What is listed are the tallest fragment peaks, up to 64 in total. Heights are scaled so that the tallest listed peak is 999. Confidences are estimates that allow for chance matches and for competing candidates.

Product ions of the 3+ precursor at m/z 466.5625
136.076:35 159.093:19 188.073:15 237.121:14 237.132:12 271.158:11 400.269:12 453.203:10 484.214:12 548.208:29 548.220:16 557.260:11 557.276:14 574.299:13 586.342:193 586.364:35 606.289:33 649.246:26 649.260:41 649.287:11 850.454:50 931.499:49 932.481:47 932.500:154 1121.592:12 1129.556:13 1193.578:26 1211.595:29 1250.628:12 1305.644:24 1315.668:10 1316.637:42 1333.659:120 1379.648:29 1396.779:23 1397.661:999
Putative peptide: M[Oxidation]ERDTYPRKW [fairly high, 90%]
PTMs: oxidation on M1; Molecular formula: C61H92N18O18S; Monoisotopic mass: 1396.6558 Da; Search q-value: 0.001; Species: Homo sapiens; Measured neutral mass: 1396.666 Da
Labelled peaks:
ion	m/z
imm Y	136.076
imm W	159.093
b4-CH4SO	484.214
b4	548.208
y4	586.342
b5	649.260
y6	850.454
y8	1121.592
b9	1193.578
y9	1250.628
p	1397.661

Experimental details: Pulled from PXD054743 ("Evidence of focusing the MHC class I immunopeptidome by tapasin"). Sample origin: Homo sapiens. Non-denaturing cell lysis, MHC class I immunoaffinity purification with pan-HLA class I antibody W6/32, acid elution of peptides, fractionation into 9 peptide pools per line; DDA on a SCIEX TripleTOF 5600+. Peptides analyzed as is, no protease digest. The instrument was TripleTOF 5600.